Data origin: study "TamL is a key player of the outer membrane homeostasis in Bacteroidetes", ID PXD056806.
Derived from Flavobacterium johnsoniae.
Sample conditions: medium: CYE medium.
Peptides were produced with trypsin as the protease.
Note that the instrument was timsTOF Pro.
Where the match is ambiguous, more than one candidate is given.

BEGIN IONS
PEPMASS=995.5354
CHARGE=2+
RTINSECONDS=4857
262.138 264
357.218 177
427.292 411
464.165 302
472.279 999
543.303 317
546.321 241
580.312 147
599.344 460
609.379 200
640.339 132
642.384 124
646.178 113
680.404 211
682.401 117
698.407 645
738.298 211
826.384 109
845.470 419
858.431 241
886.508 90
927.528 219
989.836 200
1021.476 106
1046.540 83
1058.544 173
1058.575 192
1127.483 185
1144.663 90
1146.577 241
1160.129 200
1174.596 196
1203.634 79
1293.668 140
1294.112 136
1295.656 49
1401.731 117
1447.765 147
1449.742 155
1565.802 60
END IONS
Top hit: LIVTDGVFSMDGLVAPLDK (secure)
Modified residues: none | Monoisotopic mass: 1989.0493 Da | Precursor mass error: +3.5 ppm | Source protein: 2-amino-3-ketobutyrate coenzyme A ligase (kbl, A0A1J7CCG9) | Location: 177-195 | Neutral mass: 1989.056 Da | Order not fixed by the main ion series: L1-T4, D5-G6, D11-L13, P16-L17, D18-K19
Interpreted peaks:
* 262.138 = y2
* 357.218 = y3-18
* 427.292 = b4
* 472.279 = y4
* 543.303 = y5
* 599.344 = b6
* 642.384 = y6
* 680.404 = b7-18
* 698.407 = b7
* 845.470 = b8
* 927.528 = y9
* 1058.544 = y10
* 1447.765 = b14